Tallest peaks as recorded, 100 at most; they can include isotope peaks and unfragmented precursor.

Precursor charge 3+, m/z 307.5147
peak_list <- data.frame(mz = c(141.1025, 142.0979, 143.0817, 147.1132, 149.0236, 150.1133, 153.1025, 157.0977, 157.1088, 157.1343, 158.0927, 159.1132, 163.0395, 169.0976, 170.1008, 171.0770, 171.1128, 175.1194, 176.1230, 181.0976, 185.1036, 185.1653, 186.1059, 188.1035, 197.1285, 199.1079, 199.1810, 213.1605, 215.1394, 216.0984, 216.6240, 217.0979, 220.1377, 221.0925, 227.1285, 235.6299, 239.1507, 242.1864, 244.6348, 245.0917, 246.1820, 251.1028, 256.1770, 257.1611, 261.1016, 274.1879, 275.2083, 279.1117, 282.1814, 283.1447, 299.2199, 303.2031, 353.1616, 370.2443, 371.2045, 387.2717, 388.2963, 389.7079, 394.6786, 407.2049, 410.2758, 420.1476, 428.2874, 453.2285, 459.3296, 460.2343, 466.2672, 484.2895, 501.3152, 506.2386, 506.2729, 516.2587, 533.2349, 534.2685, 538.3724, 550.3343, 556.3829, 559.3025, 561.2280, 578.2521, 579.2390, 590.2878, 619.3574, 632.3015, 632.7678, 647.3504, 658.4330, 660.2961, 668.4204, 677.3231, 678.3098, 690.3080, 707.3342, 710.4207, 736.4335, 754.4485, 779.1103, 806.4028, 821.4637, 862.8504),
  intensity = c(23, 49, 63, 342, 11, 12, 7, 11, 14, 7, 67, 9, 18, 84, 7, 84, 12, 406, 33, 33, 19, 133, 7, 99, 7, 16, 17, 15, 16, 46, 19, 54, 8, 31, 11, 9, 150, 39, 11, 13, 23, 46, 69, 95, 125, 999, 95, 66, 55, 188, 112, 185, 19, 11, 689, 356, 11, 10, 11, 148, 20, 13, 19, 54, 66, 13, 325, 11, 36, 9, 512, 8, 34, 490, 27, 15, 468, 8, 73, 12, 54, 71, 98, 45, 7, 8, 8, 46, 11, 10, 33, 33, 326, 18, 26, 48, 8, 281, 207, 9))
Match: VRDYLVR 99%
PTMs: none
Chemical formula: C41H69N13O11
Ion assignments:
- 157.11: y1-H2O
- 158.09: y1-NH3
- 175.12: y1
- 176.12: y1 M+1
- 185.17: int(LV-CO)
- 213.16: int(LV)
- 239.15: b2-NH3
- 256.18: b2
- 257.16: y2-NH3
- 274.19: y2
- 370.24: y3-NH3
- 371.20: b3
- 387.27: y3
- 506.27: a4
- 516.26: b4-H2O
- 534.27: b4
- 550.33: y4
- 619.36: a5
- 647.35: b5
- 821.46: y6

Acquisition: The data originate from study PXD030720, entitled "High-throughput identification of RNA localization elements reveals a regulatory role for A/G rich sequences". In terms of species, the sample is from Mus musculus. Conditions of this sample: material: RNA pull-down eluate from differentiated neuronal cell lysate; extract: desthiobiotinylated RNA affinity purification. Digestion: trypsin. Run on Q Exactive HF. Where isotope peaks gave a fragment's charge, it was converted to its singly charged m/z.